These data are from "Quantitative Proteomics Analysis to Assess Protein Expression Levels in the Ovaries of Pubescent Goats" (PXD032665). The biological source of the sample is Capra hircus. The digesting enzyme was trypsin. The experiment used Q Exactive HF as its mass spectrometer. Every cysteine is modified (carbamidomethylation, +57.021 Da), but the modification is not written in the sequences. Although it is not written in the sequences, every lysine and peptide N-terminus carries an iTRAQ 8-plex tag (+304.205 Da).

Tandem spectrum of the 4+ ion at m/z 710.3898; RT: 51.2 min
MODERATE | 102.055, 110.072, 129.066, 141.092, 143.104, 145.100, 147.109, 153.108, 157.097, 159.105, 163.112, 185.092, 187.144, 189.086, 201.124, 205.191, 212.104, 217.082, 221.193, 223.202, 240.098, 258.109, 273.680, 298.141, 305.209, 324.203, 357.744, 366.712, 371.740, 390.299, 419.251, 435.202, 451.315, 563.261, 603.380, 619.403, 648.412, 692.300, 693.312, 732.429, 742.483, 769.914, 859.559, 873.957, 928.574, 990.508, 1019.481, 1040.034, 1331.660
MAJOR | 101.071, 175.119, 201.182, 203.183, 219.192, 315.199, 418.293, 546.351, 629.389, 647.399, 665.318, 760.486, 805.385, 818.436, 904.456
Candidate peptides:
#1 LQTLVSEQPSKDVLEQMER | 0.99
Modifications: only the fixed ones
Molecular formula: C108[13C]14H208N32[15N]2O40S
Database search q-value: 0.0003
Peak annotations:
101.071,Imm-Q
102.055,Imm-E
157.097,internal-PS-CO
175.119,y1
185.092,internal-PS
189.086,internal-SE-CO
217.082,internal-SE
240.098,internal-EQ-H2O
258.109,internal-EQ
390.299,a1
418.293,b1
435.202,y3
546.351,b2
563.261,y4
619.403,a3
629.389,b3-H2O
647.399,b3
692.300,y5
742.483,b4-H2O
760.486,b4
769.914,y10(2+)
805.385,y6
818.436,y11(2+)
859.559,b5
873.957,y12-NH3(2+)
904.456,y7
928.574,b6-H2O
990.508,y14(2+)
1019.481,y8
1040.034,y15(2+)